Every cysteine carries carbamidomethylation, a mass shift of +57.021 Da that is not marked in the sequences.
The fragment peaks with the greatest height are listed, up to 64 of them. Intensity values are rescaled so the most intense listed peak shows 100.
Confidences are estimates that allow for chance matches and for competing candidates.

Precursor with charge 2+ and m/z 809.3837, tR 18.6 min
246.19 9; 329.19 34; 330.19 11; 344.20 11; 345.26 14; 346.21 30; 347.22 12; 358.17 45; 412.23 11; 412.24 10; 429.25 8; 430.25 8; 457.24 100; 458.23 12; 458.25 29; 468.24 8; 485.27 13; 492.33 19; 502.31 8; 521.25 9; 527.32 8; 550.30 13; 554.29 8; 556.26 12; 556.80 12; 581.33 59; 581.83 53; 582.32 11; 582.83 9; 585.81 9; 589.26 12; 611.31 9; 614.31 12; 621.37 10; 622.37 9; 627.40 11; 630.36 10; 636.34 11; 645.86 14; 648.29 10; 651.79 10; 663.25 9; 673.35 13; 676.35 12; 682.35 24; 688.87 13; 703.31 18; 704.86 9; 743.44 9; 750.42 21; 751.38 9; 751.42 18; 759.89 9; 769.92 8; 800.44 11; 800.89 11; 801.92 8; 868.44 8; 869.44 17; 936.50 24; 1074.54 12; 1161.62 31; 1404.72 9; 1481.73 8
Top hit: VNDQPGAWEEFVAR (0.99)
PTMs: none
Theoretical neutral mass: 1616.7583 Da
Share of listed intensity explained: 43%
Source protein: Adenylosuccinate synthetase (ADE12, P80210)
Location: 157-170
Peptide ends: one end was not made by the enzyme
Order not fixed by the main ion series: A13-R14
What each peak is: 246.19 y2, 329.19 b3, 345.26 y3, 429.25 a4, 457.24 b4, 458.23 b4 M+1, 468.24 y7²⁺, 492.33 y4, 554.29 b5, 581.33 y10²⁺, 611.31 b6, 621.37 y5, 682.35 b7, 750.42 y6, 751.38 y6 M+1, 759.89 y13²⁺, 800.44 precursor-H2O²⁺, 868.44 b8, 936.50 y7, 1161.62 y10, 1404.72 y12

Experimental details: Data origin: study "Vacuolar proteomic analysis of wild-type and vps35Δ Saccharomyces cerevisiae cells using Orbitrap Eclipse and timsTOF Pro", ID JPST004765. The sample was sourced from Saccharomyces cerevisiae. The sample: strain: BY4741; material: isolated vacuoles; genotype: wild type; time: stationary phase. Proteolysis was carried out with trypsin. Fragments were measured at unit resolution, so match them within 0.5 m/z.